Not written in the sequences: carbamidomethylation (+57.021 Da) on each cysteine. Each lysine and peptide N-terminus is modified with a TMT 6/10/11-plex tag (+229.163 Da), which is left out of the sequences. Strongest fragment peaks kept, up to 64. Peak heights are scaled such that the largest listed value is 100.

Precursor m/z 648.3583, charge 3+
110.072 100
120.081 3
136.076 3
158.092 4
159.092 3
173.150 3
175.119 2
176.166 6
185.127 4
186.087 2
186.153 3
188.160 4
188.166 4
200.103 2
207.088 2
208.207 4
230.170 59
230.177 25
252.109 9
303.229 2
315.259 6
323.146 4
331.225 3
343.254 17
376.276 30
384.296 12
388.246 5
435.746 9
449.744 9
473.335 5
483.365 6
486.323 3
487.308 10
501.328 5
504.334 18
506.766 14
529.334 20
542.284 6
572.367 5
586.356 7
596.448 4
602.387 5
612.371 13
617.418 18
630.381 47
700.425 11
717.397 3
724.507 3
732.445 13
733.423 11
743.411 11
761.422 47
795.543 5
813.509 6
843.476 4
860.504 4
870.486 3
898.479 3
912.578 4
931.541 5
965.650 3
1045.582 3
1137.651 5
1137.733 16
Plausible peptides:
#1 LWTMHNAQDLQK | 99%
PTMs: only the fixed ones | Molecular formula: C81[13C]8H141N21[15N]2O23S | Precursor error: +1.6 ppm | Matched intensity: 73% | Bonds covered: 11 of 11 | Protein match: DNA mismatch repair protein Msh3 (MSH3, P20585) | Position in protein: 1110-1121 | Observed mass: 1942.053 Da | Residues whose order the peaks leave open: none
Ions assigned:
110.072 100 H immonium
120.081 3 ?
136.076 3 ?
158.092 4 internal NA-CO
159.092 3 W immonium
173.150 3 ?
175.119 2 ?
176.166 6 ?
185.127 4 ?
186.087 2 internal NA
186.153 3 ?
188.160 4 ?
188.166 4 ?
200.103 2 internal AQ
207.088 2 ?
208.207 4 ?
230.170 59 whole tag
230.177 25 ?
252.109 9 internal HN
303.229 2 ?
315.259 6 a1
323.146 4 internal HNA
331.225 3 ?
343.254 17 b1
376.276 30 y1
384.296 12 ?
388.246 5 ?
435.746 9 ?
449.744 9 b5²⁺
473.335 5 ?
483.365 6 ?
486.323 3 y2-H2O
487.308 10 y2-NH3
501.328 5 ?
504.334 18 y2
506.766 14 b6²⁺
529.334 20 b2
542.284 6 b7²⁺
572.367 5 ?
586.356 7 ?
596.448 4 ?
602.387 5 a3
612.371 13 b3-H2O
617.418 18 y3
630.381 47 b3
700.425 11 ?
717.397 3 ?
724.507 3 ?
732.445 13 y4
733.423 11 a4
743.411 11 b4-H2O
761.422 47 b4
795.543 5 ?
813.509 6 ?
843.476 4 y5-NH3
860.504 4 y5
870.486 3 a5
898.479 3 b5
912.578 4 ?
931.541 5 y6
965.650 3 ?
1045.582 3 y7
1137.651 5 ?
1137.733 16 ?

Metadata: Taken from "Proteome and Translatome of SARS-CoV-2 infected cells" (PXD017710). The sample was prepared from Homo sapiens. Conditions of this sample: run type: fraction series; material: cells; fraction: 7. The protein sample was treated with trypsin for digestion. Spectra were recorded on Q Exactive HF using HCD fragmentation.